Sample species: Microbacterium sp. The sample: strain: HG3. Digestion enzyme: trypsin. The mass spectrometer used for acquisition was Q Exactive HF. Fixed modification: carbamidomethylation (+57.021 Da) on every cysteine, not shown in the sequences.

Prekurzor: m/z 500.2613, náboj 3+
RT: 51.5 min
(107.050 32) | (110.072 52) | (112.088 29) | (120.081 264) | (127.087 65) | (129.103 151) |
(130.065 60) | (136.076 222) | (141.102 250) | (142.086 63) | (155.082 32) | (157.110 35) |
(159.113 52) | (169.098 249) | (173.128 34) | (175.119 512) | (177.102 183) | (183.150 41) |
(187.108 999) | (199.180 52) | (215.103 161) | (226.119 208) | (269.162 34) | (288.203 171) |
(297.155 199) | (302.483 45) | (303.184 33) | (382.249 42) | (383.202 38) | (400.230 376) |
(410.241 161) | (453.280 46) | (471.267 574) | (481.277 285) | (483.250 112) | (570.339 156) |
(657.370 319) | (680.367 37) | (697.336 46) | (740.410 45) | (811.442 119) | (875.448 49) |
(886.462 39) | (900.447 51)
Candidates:
#1 DVPAGALAM[+15.9949]SVAPQR [firm]
Mods: oxidation on M9
Chemical formula: C63H107N19O21S
Precursor mass error: +0.7 ppm
Explained intensity: 71%
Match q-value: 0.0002
Precursor neutral mass: 1497.762 Da
Stretches of unproven order: D1-V2, P3-L7, A8-M9, P13-Q14
Marked peaks:
immonium R-NH3	112.088
internal-PA-CO	141.102
y1-H2O	157.110
internal-PA	169.098
y1	175.119
a2	187.108
b2	215.103
internal-PQ	226.119
internal-APQ	297.155
y3-NH3	383.202
y3	400.230
internal-PAGAL	410.241
y4	471.267
internal-PAGALA	481.277
y5	570.339
y6	657.370
y7-CH4SO	740.410
y8-CH4SO	811.442
y8	875.448